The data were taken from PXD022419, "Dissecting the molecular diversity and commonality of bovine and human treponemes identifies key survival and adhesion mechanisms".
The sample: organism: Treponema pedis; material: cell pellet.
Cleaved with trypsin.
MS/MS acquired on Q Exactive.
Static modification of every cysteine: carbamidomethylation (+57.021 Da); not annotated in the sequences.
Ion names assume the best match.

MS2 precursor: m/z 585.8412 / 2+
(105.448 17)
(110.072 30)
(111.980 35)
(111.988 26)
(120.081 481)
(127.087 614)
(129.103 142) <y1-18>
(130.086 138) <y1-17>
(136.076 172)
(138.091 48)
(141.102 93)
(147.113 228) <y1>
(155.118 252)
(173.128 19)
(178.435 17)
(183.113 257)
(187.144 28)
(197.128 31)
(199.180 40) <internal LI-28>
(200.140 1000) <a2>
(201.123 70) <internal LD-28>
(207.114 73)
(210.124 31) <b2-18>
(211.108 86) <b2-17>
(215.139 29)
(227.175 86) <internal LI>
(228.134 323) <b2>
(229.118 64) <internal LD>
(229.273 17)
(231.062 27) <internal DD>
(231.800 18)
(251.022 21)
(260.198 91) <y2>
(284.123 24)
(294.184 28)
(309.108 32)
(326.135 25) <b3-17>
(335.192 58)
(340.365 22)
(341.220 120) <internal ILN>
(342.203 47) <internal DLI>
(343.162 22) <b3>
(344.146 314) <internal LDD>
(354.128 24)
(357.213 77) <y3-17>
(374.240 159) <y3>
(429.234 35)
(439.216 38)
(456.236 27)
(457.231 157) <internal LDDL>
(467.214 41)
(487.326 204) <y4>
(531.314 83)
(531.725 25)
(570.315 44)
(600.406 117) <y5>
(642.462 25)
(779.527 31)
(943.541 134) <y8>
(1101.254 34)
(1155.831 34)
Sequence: NLDDLILNIK
Match probability: 99%
Runners-up: none found
PTMs: none
Elemental formula: C52H91N13O17
Theoretical neutral mass: 1169.6656 Da
Precursor mass error: +1.9 ppm
Explained intensity: 56%
Bond coverage: 7 of 9
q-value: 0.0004
Order taken from the database: N1-L2, D4-L5